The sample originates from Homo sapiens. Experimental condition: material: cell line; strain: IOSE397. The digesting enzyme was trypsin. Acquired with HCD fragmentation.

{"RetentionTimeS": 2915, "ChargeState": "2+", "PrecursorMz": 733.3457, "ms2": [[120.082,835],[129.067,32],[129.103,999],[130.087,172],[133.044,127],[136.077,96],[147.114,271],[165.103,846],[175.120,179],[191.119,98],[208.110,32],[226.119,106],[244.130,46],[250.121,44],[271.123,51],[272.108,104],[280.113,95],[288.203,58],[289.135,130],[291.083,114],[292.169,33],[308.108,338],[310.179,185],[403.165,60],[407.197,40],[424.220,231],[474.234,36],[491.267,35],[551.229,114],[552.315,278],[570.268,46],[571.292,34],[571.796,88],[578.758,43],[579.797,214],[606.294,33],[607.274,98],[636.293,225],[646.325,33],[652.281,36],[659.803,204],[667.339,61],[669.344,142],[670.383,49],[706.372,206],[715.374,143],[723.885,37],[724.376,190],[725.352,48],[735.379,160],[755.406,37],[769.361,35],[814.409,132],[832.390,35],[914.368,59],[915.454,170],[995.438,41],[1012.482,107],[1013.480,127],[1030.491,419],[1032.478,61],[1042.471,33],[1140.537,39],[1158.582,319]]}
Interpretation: FC(+57.02)KDTFDKNYK, near certain
Calculated monoisotopic mass: 1464.6708 Da | Error: +4.2 ppm | Matched intensity: 62% | Protein match: Ras-related protein Rab-34 (RAB34, Q9BZG1) | Residues: 72-82 | Organism: Homo sapiens | Residues whose order the peaks leave open: none
Fragment ions: {"120.082": "immonium F", "129.103": "y1-H2O", "130.087": "y1-NH3", "133.044": "immonium C(cam)", "136.077": "immonium Y", "147.114": "y1", "244.130": "internal KD", "280.113": "a2", "289.135": "internal C(+57.02)K", "292.169": "y2-H2O", "308.108": "b2", "310.179": "y2", "407.197": "y3-NH3", "424.220": "y3", "551.229": "b4", "552.315": "y4", "578.758": "b9++", "579.797": "y9++", "652.281": "b5", "659.803": "y10++", "667.339": "y5", "814.409": "y6", "914.368": "b7", "915.454": "y7", "1012.482": "y8-H2O", "1013.480": "y8-H2O isotope", "1030.491": "y8", "1042.471": "b8", "1158.582": "y9"}